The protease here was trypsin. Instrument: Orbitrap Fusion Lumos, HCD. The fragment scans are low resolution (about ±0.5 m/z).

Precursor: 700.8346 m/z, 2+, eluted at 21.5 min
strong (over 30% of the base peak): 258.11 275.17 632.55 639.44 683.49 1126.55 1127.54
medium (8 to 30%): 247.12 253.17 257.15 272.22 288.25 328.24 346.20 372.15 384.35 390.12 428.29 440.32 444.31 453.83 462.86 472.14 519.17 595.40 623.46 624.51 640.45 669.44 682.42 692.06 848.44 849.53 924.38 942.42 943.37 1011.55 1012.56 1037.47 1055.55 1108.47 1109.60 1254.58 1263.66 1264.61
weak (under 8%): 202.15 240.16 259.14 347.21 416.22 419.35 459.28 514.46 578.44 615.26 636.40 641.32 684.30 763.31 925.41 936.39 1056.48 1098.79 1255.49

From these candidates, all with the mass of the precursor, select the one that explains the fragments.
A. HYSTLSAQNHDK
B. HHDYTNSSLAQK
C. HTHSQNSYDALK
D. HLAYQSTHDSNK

Candidate B: HHDYTNSSLAQK.

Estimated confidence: high, 99%
Annotated peaks:
y10	1126.55
y11++	632.55
y2 or b2	275.17
y10 isotope	1127.54
y2-NH3 or b2-NH3	258.11
y9	1011.55
p-H2O++	692.06
y3	346.20
a2	247.12
b2-H2O or y2-H2O	257.15
y11	1263.66
b9	1055.55
b9-H2O	1037.47
b8-H2O	924.38
b10-H2O or y10-H2O	1108.47
y9 isotope	1012.56
b8	942.42
b3-H2O	372.15
b3	390.12
y11-H2O++	623.46
b11	1254.58
y8	848.44
y11 isotope	1264.61
b7++	428.29
y3-H2O	328.24
b8 isotope	943.37
b5-H2O	636.40
b11 isotope	1255.49
y4	459.28
y6-H2O	615.26
b9 isotope	1056.48